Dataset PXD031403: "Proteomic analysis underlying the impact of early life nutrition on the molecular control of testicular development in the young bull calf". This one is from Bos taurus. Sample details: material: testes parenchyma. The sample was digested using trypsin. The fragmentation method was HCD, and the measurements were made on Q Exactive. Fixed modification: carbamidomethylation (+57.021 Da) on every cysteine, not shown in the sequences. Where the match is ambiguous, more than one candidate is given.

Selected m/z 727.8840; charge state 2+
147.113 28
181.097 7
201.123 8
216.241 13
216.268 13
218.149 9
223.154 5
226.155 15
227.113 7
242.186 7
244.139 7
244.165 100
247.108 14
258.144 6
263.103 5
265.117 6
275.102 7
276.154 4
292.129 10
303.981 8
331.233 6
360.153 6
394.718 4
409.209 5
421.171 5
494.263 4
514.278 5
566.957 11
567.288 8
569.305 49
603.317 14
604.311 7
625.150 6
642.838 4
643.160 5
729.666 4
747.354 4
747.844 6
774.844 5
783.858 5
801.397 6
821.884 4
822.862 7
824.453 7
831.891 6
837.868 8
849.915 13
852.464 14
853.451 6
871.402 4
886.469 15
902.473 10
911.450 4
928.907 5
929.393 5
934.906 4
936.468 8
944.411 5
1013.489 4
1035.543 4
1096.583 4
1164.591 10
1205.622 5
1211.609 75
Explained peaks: y1 147.113, y2 244.165, y5 603.317, y8 886.469, b2 244.139, b5 569.305, b8 852.464, b10 1096.583, b11 1211.609, y2-H2O 226.155, b2-NH3 227.113, internal-FD 263.103, internal-PFD 360.153
Leading candidate: SRPIDPSVPFDPK
Certainty: high
Also possible: none
PTMs: none
Elemental formula: C66H103N17O20
Precursor mass error: -2.1 ppm
Explained intensity: 50%
Bond coverage: 6 of 12
From protein: NADPH:adrenodoxin oxidoreductase, mitochondrial (FDXR, P08165)
Location: 365-377
Protein's organism: Bos taurus
Residues the ladder does not order: S1-R2, P3-D5, P6-V8, P9-F10
Probably co-isolated: YQEVTNNLEFAK, 2+, precursor 728.36. Ions: y2 218.149, b2 292.129, b3 421.171, y4 494.263, y9 1035.543, y10 1164.591